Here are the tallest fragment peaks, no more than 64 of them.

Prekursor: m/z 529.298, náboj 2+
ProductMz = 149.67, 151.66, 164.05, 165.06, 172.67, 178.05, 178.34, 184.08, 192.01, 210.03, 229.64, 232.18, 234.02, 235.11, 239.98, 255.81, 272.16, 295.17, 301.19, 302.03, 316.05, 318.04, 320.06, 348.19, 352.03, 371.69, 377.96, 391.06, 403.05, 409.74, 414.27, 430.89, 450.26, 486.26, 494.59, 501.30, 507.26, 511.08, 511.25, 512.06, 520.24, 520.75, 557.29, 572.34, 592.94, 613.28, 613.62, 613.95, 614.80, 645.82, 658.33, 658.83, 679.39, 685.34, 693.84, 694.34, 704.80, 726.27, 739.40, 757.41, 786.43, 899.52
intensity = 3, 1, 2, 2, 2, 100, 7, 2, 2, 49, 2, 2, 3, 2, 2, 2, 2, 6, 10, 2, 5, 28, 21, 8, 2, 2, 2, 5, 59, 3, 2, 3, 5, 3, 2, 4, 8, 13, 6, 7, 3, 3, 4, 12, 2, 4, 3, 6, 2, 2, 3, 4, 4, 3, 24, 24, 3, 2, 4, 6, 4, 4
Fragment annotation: 301.19 is y3+ +PGK; 414.27 is y4+ +L; 501.30 is y5+ +S; 572.34 is y6+ +A; 786.43 is y8+ +DV; 899.52 is y9+ +L; 450.26 is y9++; 272.16 is b3+ +SAL; 486.26 is b5+ +DV; 557.29 is b6+ +A; 757.41 is b8+ +SL; 739.40 is b8-H2O+
Peptide: SALDVASLPGK
How sure: 90%
PTMs: none
Elemental formula: C46H80N12O16
Monoisotopic mass: 1056.5815 Da
Bonds covered: 6 of 10
Order taken from the database: S1-A2, D4-V5, P9-K11

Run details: The sample was taken from Staphylococcus aureus. Sample details: strain: USA300 JE2; material: cells; medium: tryptic soy agar with 100 mM MgCl2; time: 24 h growth; extract: streptavidin enrichment of probe-labelled proteins. Protease for the digest: trypsin. Run on LTQ Orbitrap, fragmented with CID.